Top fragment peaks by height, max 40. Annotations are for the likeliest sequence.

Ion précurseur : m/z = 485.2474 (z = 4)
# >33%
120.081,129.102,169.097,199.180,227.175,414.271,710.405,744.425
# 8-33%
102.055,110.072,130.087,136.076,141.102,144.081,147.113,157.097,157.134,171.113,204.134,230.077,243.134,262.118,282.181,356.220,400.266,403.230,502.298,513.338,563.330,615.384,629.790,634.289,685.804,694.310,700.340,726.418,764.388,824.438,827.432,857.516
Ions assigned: 147.113 [y1] | 764.388 [y6] | 629.790 [y10(2+)] | 694.310 [y11(2+)] | 157.097 [b2] | 130.087 [y1-NH3] | 685.804 [y11-NH3(2+)] | 129.102 [a2] | 102.055 [Imm-E] | 110.072 [Imm-H]
Interpretation: GVPALIENDQHMNCIRK 90%
Theoretical neutral mass: 1936.9611 Da; Mass error: -0.3 ppm; Bonds covered: 5 of 16; From protein: Glycogen debranching enzyme (Agl, F8VPN4); Species: Mus musculus; Observed mass: 1936.960 Da; Order taken from the database: G1-V2, P3-I6, N8-H11, M12-R16

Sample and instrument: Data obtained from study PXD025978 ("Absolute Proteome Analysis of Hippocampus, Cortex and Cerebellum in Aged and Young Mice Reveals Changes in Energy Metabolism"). This one is from Mus musculus. Conditions of this sample: strain: C57BL/10J; extract: SDS lysate, MED FASP LysC and trypsin digest. Proteins were proteolysed with trypsin. Instrument used: Q Exactive HF. Fragmentation used: HCD.